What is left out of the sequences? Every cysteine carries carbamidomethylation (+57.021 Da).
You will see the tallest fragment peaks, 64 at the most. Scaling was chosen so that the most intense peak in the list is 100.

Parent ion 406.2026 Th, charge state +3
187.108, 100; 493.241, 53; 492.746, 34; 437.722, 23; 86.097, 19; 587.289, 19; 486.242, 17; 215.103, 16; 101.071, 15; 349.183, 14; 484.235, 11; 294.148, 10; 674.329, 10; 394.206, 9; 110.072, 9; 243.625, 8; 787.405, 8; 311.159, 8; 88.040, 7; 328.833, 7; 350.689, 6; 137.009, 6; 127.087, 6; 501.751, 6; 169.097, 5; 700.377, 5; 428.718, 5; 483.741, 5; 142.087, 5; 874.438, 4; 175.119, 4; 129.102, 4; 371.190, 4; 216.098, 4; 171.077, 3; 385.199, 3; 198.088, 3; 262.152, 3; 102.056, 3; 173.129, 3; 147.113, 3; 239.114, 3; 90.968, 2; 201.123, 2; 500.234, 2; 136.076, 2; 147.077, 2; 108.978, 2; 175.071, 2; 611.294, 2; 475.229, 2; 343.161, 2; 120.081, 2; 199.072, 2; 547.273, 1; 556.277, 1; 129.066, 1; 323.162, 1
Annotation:
* 86.097 = imm(L/I)
* 88.040 = a(1)
* 101.071 = imm(Q)
* 110.072 = imm(H)
* 147.077 = internal SS-CO
* 173.129 = internal SL-CO
* 175.071 = internal SS
* 175.119 = y(1)
* 187.108 = a(2)
* 198.088 = internal QS-H2O
* 201.123 = internal SL
* 215.103 = b(2)
* 216.098 = internal QS
* 239.114 = internal TH
* 243.625 = y(4)²⁺
* 262.152 = y(2)
* 294.148 = y(5)²⁺
* 343.161 = b(3)
* 349.183 = y(3)
* 350.689 = y(6)²⁺
* 385.199 = y(7)-H2O²⁺
* 394.206 = y(7)²⁺
* 428.718 = y(8)-H2O²⁺
* 437.722 = y(8)²⁺
* 486.242 = y(4)
* 492.746 = y(9)-H2O²⁺
* 493.241 = y(9)-NH3²⁺
* 501.751 = y(9)²⁺
* 587.289 = y(5)
* 700.377 = y(6)
* 787.405 = y(7)
* 874.438 = y(8)
First choice: DVQSSLTHSSR
Match confidence: very high
Not ruled out: nothing close
PTMs: none
Protein: NK-tumor recognition protein (NKTR, P30414)
Residues: 506-516
Organism: Homo sapiens
Measured neutral mass: 1215.586 Da

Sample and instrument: Sample source (organism): Homo sapiens. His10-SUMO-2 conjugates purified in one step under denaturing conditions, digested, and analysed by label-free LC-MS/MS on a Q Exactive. Recorded for this sample: strain: U2OS; treatment: untreated; time: 0 h; extract: His10-SUMO-2 conjugate purification (denaturing). The protease here was trypsin. Method used for fragmentation: HCD.